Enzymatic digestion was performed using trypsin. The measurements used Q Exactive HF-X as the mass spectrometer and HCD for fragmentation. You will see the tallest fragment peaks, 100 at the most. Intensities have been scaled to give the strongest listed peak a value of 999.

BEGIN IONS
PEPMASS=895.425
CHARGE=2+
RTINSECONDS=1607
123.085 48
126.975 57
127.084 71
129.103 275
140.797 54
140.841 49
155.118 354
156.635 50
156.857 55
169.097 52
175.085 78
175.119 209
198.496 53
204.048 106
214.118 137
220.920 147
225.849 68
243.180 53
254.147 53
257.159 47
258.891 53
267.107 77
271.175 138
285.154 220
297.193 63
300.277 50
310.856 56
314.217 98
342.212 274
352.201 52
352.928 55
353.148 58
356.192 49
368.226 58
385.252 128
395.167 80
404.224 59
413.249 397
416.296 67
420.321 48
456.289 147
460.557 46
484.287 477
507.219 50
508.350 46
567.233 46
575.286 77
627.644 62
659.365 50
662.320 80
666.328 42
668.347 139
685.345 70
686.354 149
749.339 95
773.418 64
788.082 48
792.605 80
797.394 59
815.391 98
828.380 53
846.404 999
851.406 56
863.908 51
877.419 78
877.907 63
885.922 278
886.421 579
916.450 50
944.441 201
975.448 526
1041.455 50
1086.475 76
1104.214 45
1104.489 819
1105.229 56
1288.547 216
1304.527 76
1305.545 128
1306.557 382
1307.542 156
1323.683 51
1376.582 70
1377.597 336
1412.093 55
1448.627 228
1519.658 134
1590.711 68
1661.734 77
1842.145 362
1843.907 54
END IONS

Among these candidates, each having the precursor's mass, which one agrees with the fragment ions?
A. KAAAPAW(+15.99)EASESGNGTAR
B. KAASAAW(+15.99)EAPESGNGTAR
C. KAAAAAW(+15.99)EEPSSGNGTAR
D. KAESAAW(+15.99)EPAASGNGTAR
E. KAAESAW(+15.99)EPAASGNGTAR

Candidate C. b and y ions matched in the spectrum: 10 for A, 8 for B, 21 for C, 6 for D and 8 for E.

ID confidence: 0.90
Interpreted peaks: y1 175.119, int AAA 214.118, a3 243.180, b3-NH3 254.147, b3 271.175, int AAAA 285.154, a4 314.217, b4 342.212, a5 385.252, y4 404.224, b5 413.249, a6 456.289, b6 484.287, y6 575.286, y7 662.320, b7-H2O 668.347, b7 686.354, y8 749.339, b8-H2O 797.394, b8 815.391, y9-H2O 828.380, y9 846.404, precursor-H2O 2+ 886.421, a9 916.450, b9 944.441, y10 975.448, y11-H2O 1086.475, y11 1104.489, y12-H2O 1288.547, y12 1306.557, y13 1377.597, y14 1448.627, y15 1519.658, y16 1590.711, y17 1661.734